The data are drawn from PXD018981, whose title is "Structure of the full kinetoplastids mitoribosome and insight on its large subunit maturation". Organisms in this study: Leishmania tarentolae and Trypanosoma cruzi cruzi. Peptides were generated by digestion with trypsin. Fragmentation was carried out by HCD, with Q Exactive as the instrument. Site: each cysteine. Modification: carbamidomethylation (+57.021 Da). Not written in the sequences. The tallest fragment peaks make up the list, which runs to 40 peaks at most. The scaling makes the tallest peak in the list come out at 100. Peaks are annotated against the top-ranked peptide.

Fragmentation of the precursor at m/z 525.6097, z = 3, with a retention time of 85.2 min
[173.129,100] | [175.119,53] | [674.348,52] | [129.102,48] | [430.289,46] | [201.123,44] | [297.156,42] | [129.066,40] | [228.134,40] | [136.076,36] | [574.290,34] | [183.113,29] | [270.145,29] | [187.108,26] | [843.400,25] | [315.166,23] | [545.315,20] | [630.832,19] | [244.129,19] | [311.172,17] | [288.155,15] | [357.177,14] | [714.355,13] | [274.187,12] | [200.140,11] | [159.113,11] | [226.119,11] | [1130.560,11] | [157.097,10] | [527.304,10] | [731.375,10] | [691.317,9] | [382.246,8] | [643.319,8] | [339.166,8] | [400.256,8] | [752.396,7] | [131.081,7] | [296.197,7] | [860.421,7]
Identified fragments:
173.129: int(SI-CO)
175.119: y1
674.348: y12²⁺
129.102: int(GV-CO)
430.289: y3
201.123: int(SI)
297.156: b4-H2O
129.066: b2
228.134: b3
574.290: y10²⁺
183.113: int(SI-H2O)
270.145: int(SIS-H2O)
187.108: int(VS)
843.400: y7-NH3
315.166: b4
545.315: y4
630.832: y11²⁺
244.129: int(GVS)
288.155: int(SIS)
714.355: y6-NH3
274.187: y2
200.140: a3
159.113: int(VS-CO)
226.119: int(GVS-H2O)
157.097: int(GV)
527.304: y4-H2O
731.375: y6
643.319: y5-NH3
752.396: y14²⁺
860.421: y7
Sequence: AGVSISSIEADDRVR (99%)
Calculated monoisotopic mass: 1573.8060 Da
Error: +0.8 ppm
Share of listed intensity explained: 87%
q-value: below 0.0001
Source protein: 3-methylcrotonoyl-coA carboxylase beta subunit, putative (LtaPh_1106200, A0A640KGP9)
Species: Leishmania tarentolae
Neutral mass: 1573.807 Da